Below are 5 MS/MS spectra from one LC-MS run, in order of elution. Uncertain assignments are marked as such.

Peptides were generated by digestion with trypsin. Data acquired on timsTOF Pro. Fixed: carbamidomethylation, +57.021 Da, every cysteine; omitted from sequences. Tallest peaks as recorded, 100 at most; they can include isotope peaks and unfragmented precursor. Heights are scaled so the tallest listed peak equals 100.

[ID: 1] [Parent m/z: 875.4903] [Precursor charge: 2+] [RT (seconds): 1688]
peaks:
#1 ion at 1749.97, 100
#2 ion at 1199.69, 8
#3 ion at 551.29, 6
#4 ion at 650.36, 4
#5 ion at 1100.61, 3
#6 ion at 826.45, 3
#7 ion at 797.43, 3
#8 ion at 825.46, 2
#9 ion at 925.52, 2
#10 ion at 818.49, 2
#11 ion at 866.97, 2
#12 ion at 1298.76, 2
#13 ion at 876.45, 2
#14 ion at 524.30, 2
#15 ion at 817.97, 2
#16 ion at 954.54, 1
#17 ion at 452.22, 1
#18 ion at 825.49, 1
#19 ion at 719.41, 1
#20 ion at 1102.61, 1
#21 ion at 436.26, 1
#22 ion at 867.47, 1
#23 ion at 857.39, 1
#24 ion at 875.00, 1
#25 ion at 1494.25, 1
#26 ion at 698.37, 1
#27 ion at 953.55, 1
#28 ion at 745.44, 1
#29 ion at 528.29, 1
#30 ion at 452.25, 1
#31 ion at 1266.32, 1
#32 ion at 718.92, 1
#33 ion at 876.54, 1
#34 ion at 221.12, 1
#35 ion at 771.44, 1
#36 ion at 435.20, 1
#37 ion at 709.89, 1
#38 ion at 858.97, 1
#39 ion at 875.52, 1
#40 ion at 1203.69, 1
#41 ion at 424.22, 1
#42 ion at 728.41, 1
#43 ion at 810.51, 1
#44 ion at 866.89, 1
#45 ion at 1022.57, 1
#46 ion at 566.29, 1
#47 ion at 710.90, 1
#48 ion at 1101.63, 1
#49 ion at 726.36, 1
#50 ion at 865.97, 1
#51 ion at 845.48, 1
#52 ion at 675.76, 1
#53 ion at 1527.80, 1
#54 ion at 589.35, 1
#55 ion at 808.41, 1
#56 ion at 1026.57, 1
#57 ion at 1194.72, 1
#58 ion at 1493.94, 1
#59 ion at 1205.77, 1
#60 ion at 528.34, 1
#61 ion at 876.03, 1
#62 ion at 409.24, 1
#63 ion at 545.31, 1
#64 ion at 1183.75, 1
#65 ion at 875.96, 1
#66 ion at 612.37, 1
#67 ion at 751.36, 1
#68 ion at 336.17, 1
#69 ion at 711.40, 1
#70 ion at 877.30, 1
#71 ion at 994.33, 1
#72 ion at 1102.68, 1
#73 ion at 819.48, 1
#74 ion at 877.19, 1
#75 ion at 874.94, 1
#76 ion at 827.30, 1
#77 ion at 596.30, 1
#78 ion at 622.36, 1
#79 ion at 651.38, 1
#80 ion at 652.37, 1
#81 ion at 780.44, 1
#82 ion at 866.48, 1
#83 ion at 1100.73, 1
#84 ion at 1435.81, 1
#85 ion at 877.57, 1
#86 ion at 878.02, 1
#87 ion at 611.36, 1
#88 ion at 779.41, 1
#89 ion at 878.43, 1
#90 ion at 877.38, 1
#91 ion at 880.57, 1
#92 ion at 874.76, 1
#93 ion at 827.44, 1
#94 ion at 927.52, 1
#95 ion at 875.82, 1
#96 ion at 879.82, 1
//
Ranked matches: {"DKAHVVFKPSLPQQR": 0.90}
Matched intensity: 80%; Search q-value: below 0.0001; Protein match: Inter-alpha-trypsin inhibitor heavy chain H2 (LOC106576198, A0A1S3N022)
Fragment matches: 435.20 -> b4-NH3; 436.26 -> int(KAHV); 452.22 -> b4; 528.29 -> y4; 551.29 -> b5; 622.36 -> a6; 650.36 -> b6; 651.38 -> b12-H2O^2; 709.89 -> y12-NH3^2; 728.41 -> y6; 779.41 -> b7-H2O; 797.43 -> b7; 817.97 -> y14^2; 825.46 -> y7; 826.45 -> y7 M+1; 866.97 -> precursor-NH3^2; 867.47 -> precursor-NH3^2 M+1; 925.52 -> b8; 953.55 -> y8; 1022.57 -> b9; 1100.61 -> y9; 1101.63 -> y9 M+1; 1199.69 -> y10; 1298.76 -> y11; 1435.81 -> y12; 1749.97 -> precursor

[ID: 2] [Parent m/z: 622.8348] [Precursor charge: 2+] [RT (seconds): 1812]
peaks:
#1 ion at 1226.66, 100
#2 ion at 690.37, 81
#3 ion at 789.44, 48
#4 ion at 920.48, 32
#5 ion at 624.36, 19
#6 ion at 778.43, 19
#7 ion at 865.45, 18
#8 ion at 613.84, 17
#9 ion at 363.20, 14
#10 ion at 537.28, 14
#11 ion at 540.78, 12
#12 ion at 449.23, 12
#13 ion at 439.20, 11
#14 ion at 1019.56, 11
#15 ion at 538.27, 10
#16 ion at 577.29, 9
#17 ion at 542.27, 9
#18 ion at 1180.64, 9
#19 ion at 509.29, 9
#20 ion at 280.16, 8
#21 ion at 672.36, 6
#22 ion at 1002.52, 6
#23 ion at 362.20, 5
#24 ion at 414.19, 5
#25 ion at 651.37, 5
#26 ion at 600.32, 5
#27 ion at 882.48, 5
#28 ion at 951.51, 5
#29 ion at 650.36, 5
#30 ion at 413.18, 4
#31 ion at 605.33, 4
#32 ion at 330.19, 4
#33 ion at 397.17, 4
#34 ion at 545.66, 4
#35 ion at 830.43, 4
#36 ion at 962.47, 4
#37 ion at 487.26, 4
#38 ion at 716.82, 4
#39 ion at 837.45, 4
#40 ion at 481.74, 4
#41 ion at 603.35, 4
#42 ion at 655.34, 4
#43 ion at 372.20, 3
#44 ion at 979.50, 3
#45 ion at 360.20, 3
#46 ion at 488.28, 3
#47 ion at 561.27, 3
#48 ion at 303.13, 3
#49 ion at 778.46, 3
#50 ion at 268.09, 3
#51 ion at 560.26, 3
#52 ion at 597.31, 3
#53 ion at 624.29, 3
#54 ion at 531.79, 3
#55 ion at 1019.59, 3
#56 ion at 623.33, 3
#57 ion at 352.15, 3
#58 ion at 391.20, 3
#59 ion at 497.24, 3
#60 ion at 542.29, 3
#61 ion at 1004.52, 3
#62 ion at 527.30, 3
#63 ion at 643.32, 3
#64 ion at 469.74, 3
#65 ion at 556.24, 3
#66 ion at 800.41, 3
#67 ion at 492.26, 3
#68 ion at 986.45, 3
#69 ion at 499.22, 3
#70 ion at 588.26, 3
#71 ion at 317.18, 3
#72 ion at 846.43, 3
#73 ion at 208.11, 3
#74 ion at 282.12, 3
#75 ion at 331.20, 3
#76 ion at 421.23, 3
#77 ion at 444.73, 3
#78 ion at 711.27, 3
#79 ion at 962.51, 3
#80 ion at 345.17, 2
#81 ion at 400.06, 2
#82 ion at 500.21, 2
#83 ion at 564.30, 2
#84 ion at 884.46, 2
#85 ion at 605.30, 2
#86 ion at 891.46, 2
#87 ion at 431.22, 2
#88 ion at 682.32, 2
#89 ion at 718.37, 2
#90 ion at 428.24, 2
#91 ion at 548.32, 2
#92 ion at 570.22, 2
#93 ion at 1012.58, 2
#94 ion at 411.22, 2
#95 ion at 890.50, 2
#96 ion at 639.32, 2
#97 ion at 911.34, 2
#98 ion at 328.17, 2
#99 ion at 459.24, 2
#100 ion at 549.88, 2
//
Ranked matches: {"QPVMVLQSNTK": 0.99}
Matched intensity: 45%; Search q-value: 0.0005
Fragment matches: 208.11 -> b2-H2O; 303.13 -> int(SNT); 328.17 -> int(PVM); 345.17 -> y3-NH3; 362.20 -> y3; 431.22 -> y4-H2O; 439.20 -> b4-NH3; 449.23 -> y4; 537.28 -> b5-H2O; 538.27 -> b5-NH3; 560.26 -> y5-NH3; 577.29 -> y5; 613.84 -> precursor-H2O^2; 650.36 -> b6-H2O; 672.36 -> y6-H2O; 690.37 -> y6; 778.43 -> b7-H2O; 789.44 -> y7; 865.45 -> b8-H2O; 920.48 -> y8; 979.50 -> b9-H2O; 1002.52 -> y9-NH3; 1019.56 -> y9

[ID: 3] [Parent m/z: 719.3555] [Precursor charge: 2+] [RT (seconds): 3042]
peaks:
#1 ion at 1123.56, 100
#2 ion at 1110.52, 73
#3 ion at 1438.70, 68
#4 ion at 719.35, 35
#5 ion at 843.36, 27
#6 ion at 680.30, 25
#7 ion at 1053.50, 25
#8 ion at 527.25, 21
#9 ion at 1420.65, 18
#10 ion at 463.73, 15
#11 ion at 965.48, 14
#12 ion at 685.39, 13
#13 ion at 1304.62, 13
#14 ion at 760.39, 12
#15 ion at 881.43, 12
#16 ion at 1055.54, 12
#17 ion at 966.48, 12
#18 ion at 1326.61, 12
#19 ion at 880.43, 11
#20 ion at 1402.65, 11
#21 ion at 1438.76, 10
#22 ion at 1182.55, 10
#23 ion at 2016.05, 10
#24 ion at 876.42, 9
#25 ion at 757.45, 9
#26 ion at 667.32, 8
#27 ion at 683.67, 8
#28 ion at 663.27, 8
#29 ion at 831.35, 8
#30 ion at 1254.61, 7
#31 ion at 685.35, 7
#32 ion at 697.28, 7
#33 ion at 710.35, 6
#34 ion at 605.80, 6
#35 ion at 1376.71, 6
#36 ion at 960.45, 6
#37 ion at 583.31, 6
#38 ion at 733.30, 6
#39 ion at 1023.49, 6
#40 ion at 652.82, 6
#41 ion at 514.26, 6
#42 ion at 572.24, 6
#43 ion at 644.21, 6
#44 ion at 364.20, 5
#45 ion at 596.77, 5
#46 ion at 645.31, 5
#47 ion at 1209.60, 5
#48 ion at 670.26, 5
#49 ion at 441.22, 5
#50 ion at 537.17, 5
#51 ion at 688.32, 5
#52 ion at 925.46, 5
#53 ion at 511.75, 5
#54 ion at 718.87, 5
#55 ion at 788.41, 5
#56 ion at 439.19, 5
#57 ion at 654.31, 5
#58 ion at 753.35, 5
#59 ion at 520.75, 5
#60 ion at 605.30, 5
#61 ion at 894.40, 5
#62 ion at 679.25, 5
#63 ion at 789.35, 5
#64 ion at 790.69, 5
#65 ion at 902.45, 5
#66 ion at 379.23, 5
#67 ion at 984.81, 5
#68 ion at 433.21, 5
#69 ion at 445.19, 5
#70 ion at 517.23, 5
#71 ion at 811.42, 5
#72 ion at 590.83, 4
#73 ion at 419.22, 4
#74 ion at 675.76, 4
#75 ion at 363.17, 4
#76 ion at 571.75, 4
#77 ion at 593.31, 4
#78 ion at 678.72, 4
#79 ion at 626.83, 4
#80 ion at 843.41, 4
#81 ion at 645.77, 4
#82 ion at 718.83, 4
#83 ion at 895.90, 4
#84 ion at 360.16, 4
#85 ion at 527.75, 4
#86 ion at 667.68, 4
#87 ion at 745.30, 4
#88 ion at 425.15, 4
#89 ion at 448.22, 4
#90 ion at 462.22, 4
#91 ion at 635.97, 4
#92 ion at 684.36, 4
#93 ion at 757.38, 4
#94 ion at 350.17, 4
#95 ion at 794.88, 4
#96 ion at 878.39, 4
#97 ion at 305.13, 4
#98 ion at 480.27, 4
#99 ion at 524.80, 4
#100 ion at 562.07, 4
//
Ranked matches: {"DLVGPIYCTASNK": 0.99}
Matched intensity: 26%; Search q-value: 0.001
Fragment matches: 419.22 -> y4; 425.15 -> int(YCT); 527.25 -> y9^2; 527.75 -> y9^2 M+1; 605.30 -> y11^2; 605.80 -> y11^2 M+1; 663.27 -> y6-NH3; 680.30 -> y6; 710.35 -> precursor-H2O^2; 719.35 -> precursor^2; 843.36 -> y7; 1053.50 -> y9; 1110.52 -> y10; 1209.60 -> y11

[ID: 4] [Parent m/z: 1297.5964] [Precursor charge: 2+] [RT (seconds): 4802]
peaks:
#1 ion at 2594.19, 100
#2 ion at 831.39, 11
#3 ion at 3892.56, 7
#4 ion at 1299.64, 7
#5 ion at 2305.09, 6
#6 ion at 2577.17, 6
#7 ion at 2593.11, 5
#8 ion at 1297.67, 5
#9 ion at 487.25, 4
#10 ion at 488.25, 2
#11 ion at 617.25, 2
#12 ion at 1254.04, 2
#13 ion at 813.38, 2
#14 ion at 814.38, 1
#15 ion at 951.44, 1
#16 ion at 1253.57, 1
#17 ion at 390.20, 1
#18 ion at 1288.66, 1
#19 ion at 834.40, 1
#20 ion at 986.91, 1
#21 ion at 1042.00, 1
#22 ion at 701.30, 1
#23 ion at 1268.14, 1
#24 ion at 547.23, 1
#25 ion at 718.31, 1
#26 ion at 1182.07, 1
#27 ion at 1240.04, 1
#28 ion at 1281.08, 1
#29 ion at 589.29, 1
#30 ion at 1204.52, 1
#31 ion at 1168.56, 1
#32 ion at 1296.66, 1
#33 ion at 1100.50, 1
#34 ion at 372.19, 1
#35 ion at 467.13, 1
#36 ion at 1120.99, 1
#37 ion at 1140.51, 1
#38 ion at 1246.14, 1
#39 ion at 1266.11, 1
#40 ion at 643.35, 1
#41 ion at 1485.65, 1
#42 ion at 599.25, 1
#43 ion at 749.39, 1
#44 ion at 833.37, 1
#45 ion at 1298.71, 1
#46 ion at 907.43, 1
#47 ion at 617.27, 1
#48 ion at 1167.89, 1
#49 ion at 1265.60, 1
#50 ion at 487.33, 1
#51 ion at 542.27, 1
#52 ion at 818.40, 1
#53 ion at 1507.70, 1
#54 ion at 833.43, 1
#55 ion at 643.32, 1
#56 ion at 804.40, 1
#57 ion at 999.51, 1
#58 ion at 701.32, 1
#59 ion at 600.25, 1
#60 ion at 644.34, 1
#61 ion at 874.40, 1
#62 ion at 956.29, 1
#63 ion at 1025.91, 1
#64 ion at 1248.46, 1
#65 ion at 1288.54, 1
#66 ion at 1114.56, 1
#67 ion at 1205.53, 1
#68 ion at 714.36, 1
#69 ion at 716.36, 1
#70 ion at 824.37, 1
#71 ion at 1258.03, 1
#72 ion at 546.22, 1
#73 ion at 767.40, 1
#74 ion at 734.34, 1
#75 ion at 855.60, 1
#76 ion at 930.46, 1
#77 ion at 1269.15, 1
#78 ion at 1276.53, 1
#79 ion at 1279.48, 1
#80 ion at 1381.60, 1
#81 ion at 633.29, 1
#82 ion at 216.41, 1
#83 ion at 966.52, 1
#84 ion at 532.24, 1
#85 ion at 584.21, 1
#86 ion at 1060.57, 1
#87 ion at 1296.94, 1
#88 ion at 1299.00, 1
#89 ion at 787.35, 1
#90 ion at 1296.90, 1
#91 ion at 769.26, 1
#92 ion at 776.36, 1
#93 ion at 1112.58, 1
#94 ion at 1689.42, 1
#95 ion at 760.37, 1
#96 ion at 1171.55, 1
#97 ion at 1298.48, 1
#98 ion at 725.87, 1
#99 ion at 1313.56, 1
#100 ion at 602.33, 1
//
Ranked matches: {"AAM(ox)PTETIPALTDNMFCAGVPEGGK": 0.60}
Fragment matches: 372.19 -> y4-H2O; 390.20 -> y4; 487.25 -> y5; 488.25 -> y5 M+1; 599.25 -> b6-H2O; 600.25 -> b6-H2O M+1; 617.25 -> b6; 643.35 -> y7; 718.31 -> b7; 767.40 -> b8-CH4SO; 813.38 -> b8-H2O; 814.38 -> b8-H2O M+1; 831.39 -> b8; 874.40 -> y9; 1112.58 -> b11; 1253.57 -> y24-NH3^2; 1265.60 -> precursor-CH4SO^2; 1266.11 -> precursor-CH4SO^2 M+1; 1381.60 -> y13; 2305.09 -> y22; 2594.19 -> precursor

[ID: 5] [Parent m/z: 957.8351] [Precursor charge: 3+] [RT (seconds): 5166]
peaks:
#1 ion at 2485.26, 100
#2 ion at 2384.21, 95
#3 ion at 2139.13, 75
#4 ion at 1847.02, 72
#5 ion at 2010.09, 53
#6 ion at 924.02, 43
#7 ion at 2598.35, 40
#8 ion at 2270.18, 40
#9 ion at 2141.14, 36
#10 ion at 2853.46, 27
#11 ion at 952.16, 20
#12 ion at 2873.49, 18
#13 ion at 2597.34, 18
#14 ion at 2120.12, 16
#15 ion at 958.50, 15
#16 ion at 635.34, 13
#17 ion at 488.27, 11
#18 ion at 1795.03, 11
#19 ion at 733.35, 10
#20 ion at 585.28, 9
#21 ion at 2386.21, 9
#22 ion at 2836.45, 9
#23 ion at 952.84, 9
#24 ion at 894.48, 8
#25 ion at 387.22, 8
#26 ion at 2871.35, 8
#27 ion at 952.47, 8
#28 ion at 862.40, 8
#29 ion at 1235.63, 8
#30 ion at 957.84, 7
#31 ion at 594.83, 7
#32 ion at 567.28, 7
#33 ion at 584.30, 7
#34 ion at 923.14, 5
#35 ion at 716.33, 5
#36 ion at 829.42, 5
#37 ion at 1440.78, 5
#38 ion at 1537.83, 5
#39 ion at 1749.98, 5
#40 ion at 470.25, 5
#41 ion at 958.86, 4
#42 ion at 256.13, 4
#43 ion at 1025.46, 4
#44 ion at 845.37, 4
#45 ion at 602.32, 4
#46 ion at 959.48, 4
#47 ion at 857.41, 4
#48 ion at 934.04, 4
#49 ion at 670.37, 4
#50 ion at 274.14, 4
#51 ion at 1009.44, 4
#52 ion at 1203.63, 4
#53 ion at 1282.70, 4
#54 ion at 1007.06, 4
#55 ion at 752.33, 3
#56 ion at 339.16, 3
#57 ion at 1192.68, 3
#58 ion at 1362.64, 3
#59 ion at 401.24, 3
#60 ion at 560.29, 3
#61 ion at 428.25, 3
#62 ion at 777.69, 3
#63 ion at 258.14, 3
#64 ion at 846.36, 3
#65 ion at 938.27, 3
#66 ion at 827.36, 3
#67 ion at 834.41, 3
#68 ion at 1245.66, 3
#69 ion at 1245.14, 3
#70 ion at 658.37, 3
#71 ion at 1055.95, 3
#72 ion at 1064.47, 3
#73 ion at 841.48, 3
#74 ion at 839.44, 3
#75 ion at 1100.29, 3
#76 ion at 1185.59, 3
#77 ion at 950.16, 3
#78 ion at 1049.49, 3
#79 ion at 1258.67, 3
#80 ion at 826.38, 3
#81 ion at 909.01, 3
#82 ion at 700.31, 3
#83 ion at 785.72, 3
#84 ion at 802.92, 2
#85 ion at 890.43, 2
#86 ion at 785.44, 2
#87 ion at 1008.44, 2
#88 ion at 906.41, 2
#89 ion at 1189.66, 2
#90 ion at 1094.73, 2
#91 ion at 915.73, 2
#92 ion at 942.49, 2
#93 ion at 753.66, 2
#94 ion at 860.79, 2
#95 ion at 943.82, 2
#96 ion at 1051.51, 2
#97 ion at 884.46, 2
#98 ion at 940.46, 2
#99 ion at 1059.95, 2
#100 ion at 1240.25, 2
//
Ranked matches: {"SSVLTNMEYPTLSLFKPQVTPEYVK": 0.90}
Matched intensity: 63%; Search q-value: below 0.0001
Fragment matches: 256.13 -> b3-H2O; 274.14 -> b3; 387.22 -> b4; 401.24 -> int(SVLT); 428.25 -> int(VLTN); 488.27 -> b5; 584.30 -> b6-H2O; 585.28 -> b6-NH3; 594.83 -> y10^2; 602.32 -> b6; 635.34 -> y5; 716.33 -> b7-NH3; 733.35 -> b7; 845.37 -> b8-NH3; 862.40 -> b8; 924.02 -> y16^2; 952.16 -> precursor-NH3^3; 957.84 -> precursor^3; 1008.44 -> b9-NH3; 1025.46 -> b9; 1749.98 -> y15; 1847.02 -> y16; 2010.09 -> y17; 2139.13 -> y18; 2270.18 -> y19; 2384.21 -> y20; 2485.26 -> y21; 2598.35 -> y22